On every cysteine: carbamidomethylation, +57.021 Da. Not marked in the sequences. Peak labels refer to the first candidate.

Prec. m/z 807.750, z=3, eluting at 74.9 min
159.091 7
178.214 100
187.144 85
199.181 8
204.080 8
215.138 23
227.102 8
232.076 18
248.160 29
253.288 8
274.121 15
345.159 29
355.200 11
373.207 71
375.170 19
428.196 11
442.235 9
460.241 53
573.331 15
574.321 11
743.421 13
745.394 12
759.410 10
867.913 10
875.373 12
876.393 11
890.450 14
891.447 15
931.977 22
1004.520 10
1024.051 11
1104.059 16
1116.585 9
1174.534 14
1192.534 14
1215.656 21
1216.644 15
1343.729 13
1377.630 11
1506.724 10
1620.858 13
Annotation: 373.21 -> y3 +PEK; 573.33 -> y5 +TV; 743.42 -> y7 +GI; 1215.66 -> y10 +TEK[+114.0429]; 1343.73 -> y11 +Q; 931.98 -> y15^2; 1024.05 -> y17^2 +AI; 1104.06 -> y18^2 +C; 215.14 -> b2 +TI; 375.17 -> b3 +C; 355.20 -> y3-H2O; 745.39 -> y12-NH3^2; 428.20 -> b4-H2O; 187.14 -> a2; 204.08 -> CA-CO internal; 227.10 -> PE internal; 232.08 -> CA internal; 274.12 -> IC internal; 345.16 -> ICA internal
First choice: TICAILENYQTEK[+114.0429]GITVPEK
Est. probability: 90%
Runners-up: none close
Modifications: a diglycine remnant of ubiquitin on K13
Molecular formula: C105H173N27O36S
Theoretical neutral mass: 2420.2257 Da
Explained intensity: 52%
Backbone bonds with an ion: 8 of 19
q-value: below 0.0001
Protein: Serine--tRNA ligase, cytoplasmic (SARS1, P49591)
Protein positions: 436-455
Precursor neutral mass: 2420.228 Da

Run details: organism=Homo sapiens. Sample conditions: strain: HEK293T; material: cells; genotype: mysterin wild type overexpression; extract: K-ε-GG ubiquitin remnant peptide enrichment. Cleavage enzyme: trypsin. The measurements used Orbitrap Fusion Lumos as the mass spectrometer and HCD for fragmentation.